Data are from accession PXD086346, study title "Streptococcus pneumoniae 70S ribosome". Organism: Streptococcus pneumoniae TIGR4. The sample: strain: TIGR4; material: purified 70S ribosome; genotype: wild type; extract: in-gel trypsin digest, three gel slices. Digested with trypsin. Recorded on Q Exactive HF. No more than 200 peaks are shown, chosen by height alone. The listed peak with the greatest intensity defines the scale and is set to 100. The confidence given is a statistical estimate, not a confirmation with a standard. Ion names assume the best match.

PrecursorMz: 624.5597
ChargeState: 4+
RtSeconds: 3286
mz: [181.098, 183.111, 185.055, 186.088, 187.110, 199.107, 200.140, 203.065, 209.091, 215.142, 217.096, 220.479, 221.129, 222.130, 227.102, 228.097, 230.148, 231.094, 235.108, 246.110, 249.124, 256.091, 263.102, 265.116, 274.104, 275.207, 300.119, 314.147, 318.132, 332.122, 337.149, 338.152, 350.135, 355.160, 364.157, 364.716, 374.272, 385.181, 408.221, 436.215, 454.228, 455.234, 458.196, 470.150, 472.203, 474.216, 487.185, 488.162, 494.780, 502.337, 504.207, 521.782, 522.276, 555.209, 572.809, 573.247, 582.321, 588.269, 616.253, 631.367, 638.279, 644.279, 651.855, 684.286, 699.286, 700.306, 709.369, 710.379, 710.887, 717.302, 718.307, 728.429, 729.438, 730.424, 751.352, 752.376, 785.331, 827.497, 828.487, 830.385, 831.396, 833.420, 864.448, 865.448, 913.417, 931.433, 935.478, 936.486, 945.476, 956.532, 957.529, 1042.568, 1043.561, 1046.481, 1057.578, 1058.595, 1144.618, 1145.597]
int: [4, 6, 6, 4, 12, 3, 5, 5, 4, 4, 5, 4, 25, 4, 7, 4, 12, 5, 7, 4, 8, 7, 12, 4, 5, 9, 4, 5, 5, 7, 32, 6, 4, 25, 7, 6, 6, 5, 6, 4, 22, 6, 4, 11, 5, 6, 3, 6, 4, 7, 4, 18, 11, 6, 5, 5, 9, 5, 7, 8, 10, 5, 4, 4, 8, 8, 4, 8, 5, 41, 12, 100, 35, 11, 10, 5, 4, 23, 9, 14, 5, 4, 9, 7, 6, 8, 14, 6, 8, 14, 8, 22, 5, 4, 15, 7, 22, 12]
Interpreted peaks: 275.207 [y_2], 374.272 [y_3], 502.337 [y_4], 631.367 [y_5], 728.429 [y_6], 364.716 [y_6^2], 827.497 [y_7], 956.532 [y_8], 1057.578 [y_9], 1144.618 [y_10], 572.809 [y_10^2], 651.855 [y_12^2], 709.369 [y_13^2], 522.276 [y_14^3], 833.420 [y_15^2], 230.148 [b_2], 474.216 [b_4], 588.269 [b_6], 717.302 [b_7], 830.385 [b_8], 931.433 [b_9], 945.476 [y_17-H2O^2], 699.286 [b_7-H2O], 913.417 [b_9-H2O], 185.055 [DS-H2O internal], 199.107 [PE-CO internal], 203.065 [DS internal], 209.091 [PE-H2O internal], 221.129 [TF-CO internal], 227.102 [PE internal], 228.097 [SAS-H2O internal], 235.108 [FD-CO internal], 246.110 [SAS internal], 249.124 [TF internal], 256.091 [DSA-H2O internal], 263.102 [FD internal], 274.104 [DSA internal], 332.122 [FDS-H2O internal], 337.149 [PEQ-H2O internal], 350.135 [FDS internal], 355.160 [PEQ internal], 454.228 [VPEQ internal], 582.321 [PEQVK internal], 222.130 [TF-CO internal iso1], 338.152 [PEQ-H2O internal iso1], 455.234 [VPEQ internal iso1], 718.307 [b_7 iso1], 729.438 [y_6 iso1], 831.396 [b_8 iso1], 957.529 [y_8 iso1]
Interpretation: TKEN[+0.9840]GGEITFDSASTEVPEQVKK
Confidence in the match: 0.95
Formula: C106H171N27O42 | Intensity explained: 65% | Protein match: Foldase protein PrsA (prsA, Q97R51) | Protein's organism: Streptococcus pneumoniae | Residues the ladder does not order: T1-K2, E3-N4, S12-A13